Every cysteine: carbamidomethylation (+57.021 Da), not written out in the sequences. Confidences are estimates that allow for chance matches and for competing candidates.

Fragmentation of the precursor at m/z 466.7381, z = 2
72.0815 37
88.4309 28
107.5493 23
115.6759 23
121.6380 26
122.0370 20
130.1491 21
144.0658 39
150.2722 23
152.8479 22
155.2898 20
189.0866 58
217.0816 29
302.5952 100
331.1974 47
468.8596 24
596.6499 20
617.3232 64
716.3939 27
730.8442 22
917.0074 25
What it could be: {"DTVANTPSK": "90%"}
Modified residues: none; Chemical formula: C38H65N11O16; Calculated mass: 931.4611 Da; Precursor mass error: +0.6 ppm; Intensity explained: 38%; Backbone bonds with an ion: 3 of 8; Taxon: Aspergillus brasiliensis; Neutral mass: 931.462 Da
Identified fragments:
72.08: imm(V)
189.09: a2
217.08: b2
331.20: y3
617.32: y6
716.39: y7

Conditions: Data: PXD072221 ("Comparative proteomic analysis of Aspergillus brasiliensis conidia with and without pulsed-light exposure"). organism=Aspergillus brasiliensis CBS 101740. The sample: strain: CBS 101740; material: conidia; treatment: untreated control; dose: 0 J/cm2. Cleavage enzyme: trypsin. Mass spectrometer used: Q Exactive HF.